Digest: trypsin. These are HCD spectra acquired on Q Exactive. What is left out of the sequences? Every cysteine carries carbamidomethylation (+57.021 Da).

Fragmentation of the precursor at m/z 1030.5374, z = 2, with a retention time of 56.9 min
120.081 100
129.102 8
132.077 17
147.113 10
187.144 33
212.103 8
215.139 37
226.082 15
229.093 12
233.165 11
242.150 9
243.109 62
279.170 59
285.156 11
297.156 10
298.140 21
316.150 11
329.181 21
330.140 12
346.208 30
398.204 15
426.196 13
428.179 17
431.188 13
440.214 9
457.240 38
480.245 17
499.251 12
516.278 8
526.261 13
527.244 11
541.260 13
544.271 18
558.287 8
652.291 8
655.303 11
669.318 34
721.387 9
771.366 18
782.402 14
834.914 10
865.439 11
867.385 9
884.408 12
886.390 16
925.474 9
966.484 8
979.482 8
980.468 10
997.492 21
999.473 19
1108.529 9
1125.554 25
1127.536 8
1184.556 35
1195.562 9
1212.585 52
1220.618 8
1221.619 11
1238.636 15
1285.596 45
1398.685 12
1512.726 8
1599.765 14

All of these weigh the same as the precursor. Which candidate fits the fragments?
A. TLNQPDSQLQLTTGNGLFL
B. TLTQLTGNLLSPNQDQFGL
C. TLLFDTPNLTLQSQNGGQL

Chosen: A (TLNQPDSQLQLTTGNGLFL). Matched ions (b and y): 10 for A, 1 for B and 1 for C.

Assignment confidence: very high
Assignments: y2 at 279.170, y7 at 721.387, b2 at 215.139, b3 at 329.181, b4 at 457.240, b6 at 669.318, b8 at 884.408, b9 at 997.492, b10 at 1125.554, b11 at 1238.636, b4-NH3 at 440.214, b6-NH3 at 652.291, b8-NH3 at 867.385, b9-H2O at 979.482, b9-NH3 at 980.468, b10-NH3 at 1108.529, b11-H2O at 1220.618, b11-NH3 at 1221.619, a2 at 187.144, int(GNG) at 229.093, int(QL) at 242.150, int(NQ) at 243.109, int(NGL) at 285.156, int(TGNG) at 330.140, int(QPDS) at 428.179, int(PDSQL) at 541.260, immonium F at 120.081